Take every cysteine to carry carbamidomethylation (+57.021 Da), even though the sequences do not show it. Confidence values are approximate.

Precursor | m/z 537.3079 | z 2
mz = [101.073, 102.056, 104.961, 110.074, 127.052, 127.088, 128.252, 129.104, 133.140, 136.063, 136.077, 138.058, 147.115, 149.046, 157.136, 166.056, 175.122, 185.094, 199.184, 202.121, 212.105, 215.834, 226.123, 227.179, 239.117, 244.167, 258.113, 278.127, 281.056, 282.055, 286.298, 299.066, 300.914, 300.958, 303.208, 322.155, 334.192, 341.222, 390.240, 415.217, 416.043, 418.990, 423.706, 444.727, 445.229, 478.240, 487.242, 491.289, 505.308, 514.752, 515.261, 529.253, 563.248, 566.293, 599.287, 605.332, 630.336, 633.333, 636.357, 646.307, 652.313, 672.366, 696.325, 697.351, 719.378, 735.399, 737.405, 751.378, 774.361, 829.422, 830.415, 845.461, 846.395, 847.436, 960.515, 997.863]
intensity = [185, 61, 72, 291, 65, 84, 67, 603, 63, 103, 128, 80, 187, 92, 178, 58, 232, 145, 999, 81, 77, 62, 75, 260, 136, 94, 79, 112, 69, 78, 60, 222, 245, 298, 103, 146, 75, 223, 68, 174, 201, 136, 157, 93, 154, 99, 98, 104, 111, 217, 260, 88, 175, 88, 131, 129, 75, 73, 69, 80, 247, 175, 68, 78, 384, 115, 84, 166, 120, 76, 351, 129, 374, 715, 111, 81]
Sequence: IIQNNTSGVK (secure, 99%)
Modifications: none
Backbone bonds with an ion: 7 of 9
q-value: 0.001
Species: Brochothrix thermosphacta
Residues whose order the peaks leave open: G8-V9
Labelled peaks: 101.073 = immonium Q, 129.104 = y1-H2O, 147.115 = y1, 199.184 = a2, 227.179 = b2, 303.208 = y3, 390.240 = y4, 415.217 = y8-H2O^2, 491.289 = y5, 605.332 = y6, 719.378 = y7, 829.422 = y8-H2O, 830.415 = y8-NH3, 847.436 = y8

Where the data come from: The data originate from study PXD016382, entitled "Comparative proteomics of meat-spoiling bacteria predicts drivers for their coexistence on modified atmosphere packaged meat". Sample conditions: material: bacterial cells; medium: meat simulation medium; time: exponential growth phase. The digestion used trypsin. Fragment spectra were generated by HCD and measured on Q Exactive HF-X.